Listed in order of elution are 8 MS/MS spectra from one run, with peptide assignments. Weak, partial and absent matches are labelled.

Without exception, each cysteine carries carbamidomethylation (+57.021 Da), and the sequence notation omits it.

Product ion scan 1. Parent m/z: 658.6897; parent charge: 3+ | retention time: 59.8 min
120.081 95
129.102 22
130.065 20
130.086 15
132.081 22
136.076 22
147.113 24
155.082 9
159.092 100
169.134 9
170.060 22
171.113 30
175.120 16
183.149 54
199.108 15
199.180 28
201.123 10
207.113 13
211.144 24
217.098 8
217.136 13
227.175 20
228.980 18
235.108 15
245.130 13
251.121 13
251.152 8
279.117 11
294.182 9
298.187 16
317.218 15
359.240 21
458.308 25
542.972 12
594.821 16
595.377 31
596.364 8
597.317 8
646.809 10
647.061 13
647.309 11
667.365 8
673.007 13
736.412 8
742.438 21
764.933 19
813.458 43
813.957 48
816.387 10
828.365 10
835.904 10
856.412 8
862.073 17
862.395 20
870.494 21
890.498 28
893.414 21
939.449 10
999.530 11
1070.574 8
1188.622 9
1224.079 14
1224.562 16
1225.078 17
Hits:
#1 ILIETTN(+0.98)GPFNEDLLRK (confidence 0.25)
Annotated peaks:
120.081 95 <immonium F>
129.102 22 <y1-H2O>
130.065 20 <unknown>
130.086 15 <y1-NH3>
132.081 22 <unknown>
136.076 22 <unknown>
147.113 24 <y1>
155.082 9 <unknown>
159.092 100 <unknown>
169.134 9 <unknown>
170.060 22 <unknown>
171.113 30 <unknown>
175.120 16 <unknown>
183.149 54 <unknown>
199.108 15 <unknown>
199.180 28 <a2>
201.123 10 <unknown>
207.113 13 <unknown>
211.144 24 <unknown>
217.098 8 <unknown>
217.136 13 <unknown>
227.175 20 <b2>
228.980 18 <unknown>
235.108 15 <unknown>
245.130 13 <unknown>
251.121 13 <unknown>
251.152 8 <unknown>
279.117 11 <unknown>
294.182 9 <unknown>
298.187 16 <unknown>
317.218 15 <unknown>
359.240 21 <unknown>
458.308 25 <unknown>
542.972 12 <unknown>
594.821 16 <y10 2+>
595.377 31 <unknown>
596.364 8 <unknown>
597.317 8 <unknown>
646.809 10 <unknown>
647.061 13 <unknown>
647.309 11 <unknown>
667.365 8 <unknown>
673.007 13 <unknown>
736.412 8 <unknown>
742.438 21 <unknown>
764.933 19 <unknown>
813.458 43 <unknown>
813.957 48 <unknown>
816.387 10 <unknown>
828.365 10 <unknown>
835.904 10 <unknown>
856.412 8 <unknown>
862.073 17 <unknown>
862.395 20 <unknown>
870.494 21 <unknown>
890.498 28 <unknown>
893.414 21 <unknown>
939.449 10 <unknown>
999.530 11 <unknown>
1070.574 8 <unknown>
1188.622 9 <y10>
1224.079 14 <unknown>
1224.562 16 <unknown>
1225.078 17 <unknown>

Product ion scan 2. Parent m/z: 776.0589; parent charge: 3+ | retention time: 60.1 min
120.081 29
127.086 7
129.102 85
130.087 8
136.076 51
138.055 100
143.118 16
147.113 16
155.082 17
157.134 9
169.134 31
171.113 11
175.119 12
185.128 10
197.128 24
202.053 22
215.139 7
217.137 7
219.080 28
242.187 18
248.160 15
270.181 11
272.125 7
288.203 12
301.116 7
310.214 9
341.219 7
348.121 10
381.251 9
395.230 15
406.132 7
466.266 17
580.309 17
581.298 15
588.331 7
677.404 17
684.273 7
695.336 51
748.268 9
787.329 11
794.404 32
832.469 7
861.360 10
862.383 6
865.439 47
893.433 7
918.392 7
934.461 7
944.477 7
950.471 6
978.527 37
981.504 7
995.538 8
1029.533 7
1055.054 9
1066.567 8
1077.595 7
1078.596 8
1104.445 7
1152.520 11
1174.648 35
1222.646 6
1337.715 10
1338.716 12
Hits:
#1 AM(+15.99)EEDGVLKYPVIAVN(+0.98)NAFTK (confidence 0.75)
#2 AM(+15.99)EEDGVLKYPVIAVNN(+0.98)AFTK (confidence 0.25)
Annotated peaks, assuming the first:
120.081 29 <immonium F>
127.086 7 <unknown>
129.102 85 <y1-H2O>
130.087 8 <y1-NH3>
136.076 51 <immonium Y>
138.055 100 <unknown>
143.118 16 <internal AV-CO>
147.113 16 <y1>
155.082 17 <b2-CH4SO>
157.134 9 <internal IA-CO>
169.134 31 <internal PV-CO>
171.113 11 <internal AV>
175.119 12 <unknown>
185.128 10 <internal IA>
197.128 24 <internal PV>
202.053 22 <unknown>
215.139 7 <unknown>
217.137 7 <unknown>
219.080 28 <b2>
242.187 18 <internal LK>
248.160 15 <y2>
270.181 11 <internal GVL>
272.125 7 <internal DGV>
288.203 12 <unknown>
301.116 7 <internal N(+0.98)NA>
310.214 9 <internal PVI>
341.219 7 <unknown>
348.121 10 <b3>
381.251 9 <internal PVIA>
395.230 15 <y3>
406.132 7 <unknown>
466.266 17 <y4>
580.309 17 <y5>
581.298 15 <unknown>
588.331 7 <unknown>
677.404 17 <unknown>
684.273 7 <unknown>
695.336 51 <y6>
748.268 9 <unknown>
787.329 11 <unknown>
794.404 32 <y7>
832.469 7 <unknown>
861.360 10 <b8>
862.383 6 <unknown>
865.439 47 <y8>
893.433 7 <unknown>
918.392 7 <unknown>
934.461 7 <unknown>
944.477 7 <unknown>
950.471 6 <unknown>
978.527 37 <y9>
981.504 7 <y18-NH3 2+>
995.538 8 <unknown>
1029.533 7 <unknown>
1055.054 9 <unknown>
1066.567 8 <unknown>
1077.595 7 <y10>
1078.596 8 <y10 isotope>
1104.445 7 <unknown>
1152.520 11 <b10>
1174.648 35 <y11>
1222.646 6 <unknown>
1337.715 10 <y12>
1338.716 12 <y12 isotope>

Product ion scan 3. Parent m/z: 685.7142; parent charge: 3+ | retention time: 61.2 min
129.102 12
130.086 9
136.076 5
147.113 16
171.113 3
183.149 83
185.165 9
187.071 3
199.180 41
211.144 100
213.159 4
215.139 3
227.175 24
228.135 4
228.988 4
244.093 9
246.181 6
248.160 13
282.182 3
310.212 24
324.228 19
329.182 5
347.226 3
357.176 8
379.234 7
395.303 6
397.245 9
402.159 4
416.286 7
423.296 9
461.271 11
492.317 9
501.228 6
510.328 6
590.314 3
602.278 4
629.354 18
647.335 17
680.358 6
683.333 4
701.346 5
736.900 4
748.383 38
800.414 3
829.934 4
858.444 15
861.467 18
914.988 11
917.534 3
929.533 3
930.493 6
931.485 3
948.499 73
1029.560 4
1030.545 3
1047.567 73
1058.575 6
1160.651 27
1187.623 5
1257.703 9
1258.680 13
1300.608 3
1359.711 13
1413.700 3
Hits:
#1 FSEPLVLREADVGEGLPVK (confidence 0.30)
Annotated peaks:
129.102 12 <y1-H2O>
130.086 9 <y1-NH3>
136.076 5 <unknown>
147.113 16 <y1>
171.113 3 <unknown>
183.149 83 <unknown>
185.165 9 <unknown>
187.071 3 <unknown>
199.180 41 <unknown>
211.144 100 <unknown>
213.159 4 <unknown>
215.139 3 <unknown>
227.175 24 <unknown>
228.135 4 <unknown>
228.988 4 <unknown>
244.093 9 <unknown>
246.181 6 <y2>
248.160 13 <unknown>
282.182 3 <unknown>
310.212 24 <unknown>
324.228 19 <unknown>
329.182 5 <unknown>
347.226 3 <unknown>
357.176 8 <unknown>
379.234 7 <unknown>
395.303 6 <unknown>
397.245 9 <unknown>
402.159 4 <unknown>
416.286 7 <unknown>
423.296 9 <unknown>
461.271 11 <unknown>
492.317 9 <unknown>
501.228 6 <unknown>
510.328 6 <unknown>
590.314 3 <unknown>
602.278 4 <unknown>
629.354 18 <unknown>
647.335 17 <unknown>
680.358 6 <unknown>
683.333 4 <unknown>
701.346 5 <unknown>
736.900 4 <unknown>
748.383 38 <unknown>
800.414 3 <b15 2+>
829.934 4 <unknown>
858.444 15 <unknown>
861.467 18 <unknown>
914.988 11 <unknown>
917.534 3 <unknown>
929.533 3 <unknown>
930.493 6 <unknown>
931.485 3 <unknown>
948.499 73 <unknown>
1029.560 4 <unknown>
1030.545 3 <unknown>
1047.567 73 <unknown>
1058.575 6 <unknown>
1160.651 27 <unknown>
1187.623 5 <unknown>
1257.703 9 <unknown>
1258.680 13 <unknown>
1300.608 3 <unknown>
1359.711 13 <unknown>
1413.700 3 <unknown>

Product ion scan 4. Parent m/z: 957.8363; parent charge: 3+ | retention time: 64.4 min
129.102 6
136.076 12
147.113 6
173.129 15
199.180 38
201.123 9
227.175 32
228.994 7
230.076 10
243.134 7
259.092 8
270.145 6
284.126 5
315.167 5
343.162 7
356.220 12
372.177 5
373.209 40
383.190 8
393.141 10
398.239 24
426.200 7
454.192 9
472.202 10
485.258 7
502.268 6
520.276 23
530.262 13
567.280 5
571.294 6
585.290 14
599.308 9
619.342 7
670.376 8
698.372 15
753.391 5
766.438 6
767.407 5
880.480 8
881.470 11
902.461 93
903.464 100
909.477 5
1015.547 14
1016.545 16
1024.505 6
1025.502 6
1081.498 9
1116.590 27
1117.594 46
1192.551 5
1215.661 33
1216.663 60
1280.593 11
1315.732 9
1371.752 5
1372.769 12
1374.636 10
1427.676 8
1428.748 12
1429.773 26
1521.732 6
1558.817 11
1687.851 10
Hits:
#1 SLGYSKEPWLSINIQSSVDPTVAPPGK at M+1 (confidence 0.30)
Annotated peaks:
129.102 6 <y1-H2O>
136.076 12 <immonium Y>
147.113 6 <y1>
173.129 15 <a2>
199.180 38 <unknown>
201.123 9 <b2>
227.175 32 <unknown>
228.994 7 <unknown>
230.076 10 <unknown>
243.134 7 <unknown>
259.092 8 <unknown>
270.145 6 <unknown>
284.126 5 <unknown>
315.167 5 <internal SIN>
343.162 7 <unknown>
356.220 12 <unknown>
372.177 5 <unknown>
373.209 40 <unknown>
383.190 8 <b7 2+>
393.141 10 <unknown>
398.239 24 <y4>
426.200 7 <unknown>
454.192 9 <unknown>
472.202 10 <unknown>
485.258 7 <unknown>
502.268 6 <unknown>
520.276 23 <unknown>
530.262 13 <unknown>
567.280 5 <unknown>
571.294 6 <unknown>
585.290 14 <unknown>
599.308 9 <unknown>
619.342 7 <unknown>
670.376 8 <unknown>
698.372 15 <y14 2+>
753.391 5 <unknown>
766.438 6 <y8>
767.407 5 <unknown>
880.480 8 <unknown>
881.470 11 <y9>
902.461 93 <b16 2+>
903.464 100 <unknown>
909.477 5 <unknown>
1015.547 14 <unknown>
1016.545 16 <unknown>
1024.505 6 <unknown>
1025.502 6 <unknown>
1081.498 9 <unknown>
1116.590 27 <unknown>
1117.594 46 <unknown>
1192.551 5 <unknown>
1215.661 33 <unknown>
1216.663 60 <y23-H2O 2+>
1280.593 11 <unknown>
1315.732 9 <unknown>
1371.752 5 <unknown>
1372.769 12 <unknown>
1374.636 10 <unknown>
1427.676 8 <unknown>
1428.748 12 <unknown>
1429.773 26 <unknown>
1521.732 6 <unknown>
1558.817 11 <unknown>
1687.851 10 <unknown>

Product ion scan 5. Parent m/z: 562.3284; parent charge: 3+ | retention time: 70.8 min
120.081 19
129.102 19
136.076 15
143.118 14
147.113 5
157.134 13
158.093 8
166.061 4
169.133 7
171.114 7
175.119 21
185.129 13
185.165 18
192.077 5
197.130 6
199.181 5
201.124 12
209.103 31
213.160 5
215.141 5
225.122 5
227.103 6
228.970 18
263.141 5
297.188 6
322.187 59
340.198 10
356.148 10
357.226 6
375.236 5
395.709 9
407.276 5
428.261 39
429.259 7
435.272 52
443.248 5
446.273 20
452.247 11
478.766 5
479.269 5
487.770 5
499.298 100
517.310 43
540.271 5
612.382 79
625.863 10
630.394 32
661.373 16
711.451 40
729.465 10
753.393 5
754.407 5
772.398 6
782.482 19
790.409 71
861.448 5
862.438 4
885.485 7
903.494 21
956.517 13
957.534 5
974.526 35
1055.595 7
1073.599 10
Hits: no reliable match

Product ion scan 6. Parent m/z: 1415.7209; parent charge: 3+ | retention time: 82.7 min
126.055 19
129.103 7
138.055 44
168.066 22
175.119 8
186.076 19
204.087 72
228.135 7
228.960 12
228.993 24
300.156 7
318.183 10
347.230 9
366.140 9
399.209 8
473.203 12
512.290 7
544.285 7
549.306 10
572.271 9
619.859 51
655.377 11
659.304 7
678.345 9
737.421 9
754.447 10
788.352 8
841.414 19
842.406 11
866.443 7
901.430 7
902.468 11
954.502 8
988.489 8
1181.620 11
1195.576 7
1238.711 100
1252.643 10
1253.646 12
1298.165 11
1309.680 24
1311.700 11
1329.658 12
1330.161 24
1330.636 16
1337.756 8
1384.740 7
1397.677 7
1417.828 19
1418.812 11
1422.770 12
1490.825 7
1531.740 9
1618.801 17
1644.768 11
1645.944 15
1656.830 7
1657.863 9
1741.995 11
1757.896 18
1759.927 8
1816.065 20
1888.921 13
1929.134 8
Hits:
#1 SLNLNLVGFDVVEVSPPYDVSEITSM(+15.99)LGANLIYEAMSLK at M+1 (confidence 0.90)
Calculated mass: 4243.1320 Da
Annotated peaks:
126.055 19 <unknown>
129.103 7 <y1-H2O>
138.055 44 <unknown>
168.066 22 <unknown>
175.119 8 <unknown>
186.076 19 <unknown>
204.087 72 <unknown>
228.135 7 <unknown>
228.960 12 <unknown>
228.993 24 <unknown>
300.156 7 <unknown>
318.183 10 <unknown>
347.230 9 <y3>
366.140 9 <unknown>
399.209 8 <unknown>
473.203 12 <unknown>
512.290 7 <unknown>
544.285 7 <unknown>
549.306 10 <y5>
572.271 9 <unknown>
619.859 51 <unknown>
655.377 11 <b6>
659.304 7 <unknown>
678.345 9 <y6>
737.421 9 <b7-NH3>
754.447 10 <b7>
788.352 8 <unknown>
841.414 19 <y7>
842.406 11 <unknown>
866.443 7 <unknown>
901.430 7 <unknown>
902.468 11 <unknown>
954.502 8 <y8>
988.489 8 <unknown>
1181.620 11 <y10>
1195.576 7 <unknown>
1238.711 100 <unknown>
1252.643 10 <y11>
1253.646 12 <y11 isotope>
1298.165 11 <unknown>
1309.680 24 <y12>
1311.700 11 <unknown>
1329.658 12 <y24 2+>
1330.161 24 <y24 2+ isotope>
1330.636 16 <unknown>
1337.756 8 <unknown>
1384.740 7 <unknown>
1397.677 7 <unknown>
1417.828 19 <unknown>
1418.812 11 <unknown>
1422.770 12 <y13>
1490.825 7 <unknown>
1531.740 9 <unknown>
1618.801 17 <unknown>
1644.768 11 <unknown>
1645.944 15 <unknown>
1656.830 7 <y15>
1657.863 9 <unknown>
1741.995 11 <unknown>
1757.896 18 <y16>
1759.927 8 <unknown>
1816.065 20 <unknown>
1888.921 13 <unknown>
1929.134 8 <unknown>

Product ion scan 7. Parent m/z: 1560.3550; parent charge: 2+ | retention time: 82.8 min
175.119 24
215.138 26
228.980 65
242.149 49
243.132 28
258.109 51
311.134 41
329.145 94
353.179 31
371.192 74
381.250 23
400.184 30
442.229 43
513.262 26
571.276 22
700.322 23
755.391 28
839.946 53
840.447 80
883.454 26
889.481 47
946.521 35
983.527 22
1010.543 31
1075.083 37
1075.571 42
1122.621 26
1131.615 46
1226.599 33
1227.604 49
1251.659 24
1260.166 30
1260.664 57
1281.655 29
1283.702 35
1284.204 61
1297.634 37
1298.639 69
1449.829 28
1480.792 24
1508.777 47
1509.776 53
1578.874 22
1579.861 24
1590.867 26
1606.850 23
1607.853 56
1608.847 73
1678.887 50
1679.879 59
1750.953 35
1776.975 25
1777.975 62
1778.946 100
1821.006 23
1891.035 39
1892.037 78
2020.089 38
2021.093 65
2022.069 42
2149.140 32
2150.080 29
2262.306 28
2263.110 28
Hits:
#1 EAQIEEEQ(+0.98)IRAPIVAVLEQLQEAALITI at M+1 (confidence 0.70)
Annotated peaks:
175.119 24 <unknown>
215.138 26 <y2-H2O>
228.980 65 <unknown>
242.149 49 <unknown>
243.132 28 <unknown>
258.109 51 <unknown>
311.134 41 <b3-H2O>
329.145 94 <b3>
353.179 31 <unknown>
371.192 74 <unknown>
381.250 23 <unknown>
400.184 30 <unknown>
442.229 43 <b4>
513.262 26 <unknown>
571.276 22 <b5>
700.322 23 <b6>
755.391 28 <unknown>
839.946 53 <b15 2+>
840.447 80 <b15 2+ isotope>
883.454 26 <unknown>
889.481 47 <b16 2+>
946.521 35 <unknown>
983.527 22 <unknown>
1010.543 31 <b18 2+>
1075.083 37 <unknown>
1075.571 42 <unknown>
1122.621 26 <b20-NH3 2+>
1131.615 46 <unknown>
1226.599 33 <unknown>
1227.604 49 <b10>
1251.659 24 <unknown>
1260.166 30 <unknown>
1260.664 57 <unknown>
1281.655 29 <unknown>
1283.702 35 <unknown>
1284.204 61 <unknown>
1297.634 37 <unknown>
1298.639 69 <b11>
1449.829 28 <unknown>
1480.792 24 <unknown>
1508.777 47 <b13>
1509.776 53 <b13 isotope>
1578.874 22 <unknown>
1579.861 24 <a14>
1590.867 26 <unknown>
1606.850 23 <unknown>
1607.853 56 <b14>
1608.847 73 <b14 isotope>
1678.887 50 <b15>
1679.879 59 <b15 isotope>
1750.953 35 <unknown>
1776.975 25 <unknown>
1777.975 62 <b16>
1778.946 100 <unknown>
1821.006 23 <unknown>
1891.035 39 <b17>
1892.037 78 <b17 isotope>
2020.089 38 <b18>
2021.093 65 <b18 isotope>
2022.069 42 <unknown>
2149.140 32 <unknown>
2150.080 29 <unknown>
2262.306 28 <unknown>
2263.110 28 <unknown>

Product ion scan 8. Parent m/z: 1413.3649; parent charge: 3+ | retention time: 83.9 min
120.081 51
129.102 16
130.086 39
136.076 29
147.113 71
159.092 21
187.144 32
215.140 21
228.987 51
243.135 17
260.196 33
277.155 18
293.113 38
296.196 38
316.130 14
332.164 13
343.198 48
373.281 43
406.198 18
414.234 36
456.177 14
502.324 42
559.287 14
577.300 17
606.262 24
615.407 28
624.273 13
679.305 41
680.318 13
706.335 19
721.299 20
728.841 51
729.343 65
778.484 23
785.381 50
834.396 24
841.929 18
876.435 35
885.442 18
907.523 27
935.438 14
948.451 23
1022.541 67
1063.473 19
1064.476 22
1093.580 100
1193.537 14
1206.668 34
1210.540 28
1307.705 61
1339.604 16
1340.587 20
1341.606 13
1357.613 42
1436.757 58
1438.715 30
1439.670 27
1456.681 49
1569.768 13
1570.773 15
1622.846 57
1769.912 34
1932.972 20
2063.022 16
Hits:
#1 AIQAYENQD(+14.02)FFVILSM(+15.99)LYEYFWETIADEYLELIK (confidence 0.25)
#2 AIQAYE(+14.02)NQDFFVILSM(+15.99)LYEYFWETIADEYLELIK (confidence 0.10)
Annotated peaks, assuming the first:
120.081 51 <immonium F>
129.102 16 <y1-H2O>
130.086 39 <y1-NH3>
136.076 29 <immonium Y>
147.113 71 <y1>
159.092 21 <immonium W>
187.144 32 <y3 2+>
215.140 21 <internal TI>
228.987 51 <unknown>
243.135 17 <internal LE>
260.196 33 <y2>
277.155 18 <internal LY>
293.113 38 <internal YE>
296.196 38 <unknown>
316.130 14 <internal WE>
332.164 13 <unknown>
343.198 48 <unknown>
373.281 43 <y3>
406.198 18 <internal LYE>
414.234 36 <unknown>
456.177 14 <internal YEY>
502.324 42 <y4>
559.287 14 <unknown>
577.300 17 <unknown>
606.262 24 <unknown>
615.407 28 <y5>
624.273 13 <unknown>
679.305 41 <unknown>
680.318 13 <unknown>
706.335 19 <unknown>
721.299 20 <unknown>
728.841 51 <unknown>
729.343 65 <unknown>
778.484 23 <y6>
785.381 50 <unknown>
834.396 24 <unknown>
841.929 18 <unknown>
876.435 35 <y14-H2O 2+>
885.442 18 <y14 2+>
907.523 27 <y7>
935.438 14 <unknown>
948.451 23 <unknown>
1022.541 67 <y8>
1063.473 19 <unknown>
1064.476 22 <unknown>
1093.580 100 <y9>
1193.537 14 <unknown>
1206.668 34 <y10>
1210.540 28 <unknown>
1307.705 61 <y11>
1339.604 16 <unknown>
1340.587 20 <unknown>
1341.606 13 <b11>
1357.613 42 <unknown>
1436.757 58 <y12>
1438.715 30 <unknown>
1439.670 27 <unknown>
1456.681 49 <unknown>
1569.768 13 <unknown>
1570.773 15 <unknown>
1622.846 57 <y13>
1769.912 34 <y14>
1932.972 20 <y15>
2063.022 16 <unknown>

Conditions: Experimental condition: organism: Metallosphaera javensis; material: whole cells; treatment: none (host monoculture). Proteolytic enzyme: trypsin. Spectra were recorded on Orbitrap Exploris 480 using HCD fragmentation.